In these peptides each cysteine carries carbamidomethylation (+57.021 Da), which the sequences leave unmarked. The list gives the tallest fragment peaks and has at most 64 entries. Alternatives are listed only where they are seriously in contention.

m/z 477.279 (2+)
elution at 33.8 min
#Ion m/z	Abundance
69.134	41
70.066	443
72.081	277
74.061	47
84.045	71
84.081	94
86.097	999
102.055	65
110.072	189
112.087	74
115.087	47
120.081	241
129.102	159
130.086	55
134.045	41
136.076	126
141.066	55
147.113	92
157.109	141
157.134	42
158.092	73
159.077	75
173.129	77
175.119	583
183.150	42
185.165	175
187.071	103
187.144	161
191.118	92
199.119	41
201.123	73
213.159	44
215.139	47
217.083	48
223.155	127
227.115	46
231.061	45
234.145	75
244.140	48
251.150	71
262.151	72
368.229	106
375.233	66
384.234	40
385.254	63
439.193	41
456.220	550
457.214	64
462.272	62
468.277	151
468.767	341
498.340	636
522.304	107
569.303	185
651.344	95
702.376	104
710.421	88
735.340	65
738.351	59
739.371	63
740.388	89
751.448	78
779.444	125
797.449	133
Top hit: RSPDLPLR
Confidence: 99%
PTMs: none | Chemical formula: C41H72N14O12 | Calculated monoisotopic mass: 952.5454 Da | Share of listed intensity explained: 56% | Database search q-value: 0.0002 | Protein match: Endolytic murein transglycosylase (mltG, A0A3G8M9G3) | Measured neutral mass: 952.543 Da | Stretches of unproven order: P3-D4, P6-L7
Identified fragments:
ion	m/z
immonium P	70.066
immonium L/I	86.097
immonium R-NH3	112.087
y1-H2O	157.109
y1-NH3	158.092
y1	175.119
b2-NH3	227.115
b2	244.140
y3-NH3	368.229
y3	385.254
b4-NH3	439.193
b4	456.220
prec-H2O++	468.277
prec-NH3++	468.767
y4	498.340
b5	569.303
y6	710.421
a7	751.448
b7	779.444
y7	797.449

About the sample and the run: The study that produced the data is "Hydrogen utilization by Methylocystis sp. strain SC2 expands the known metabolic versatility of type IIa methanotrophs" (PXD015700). This sample is of Methylocystis hydrogenophila origin. Conditions of this sample: strain: SC2; material: cells. Enzymatic digestion was performed using trypsin. Data were collected on Q Exactive.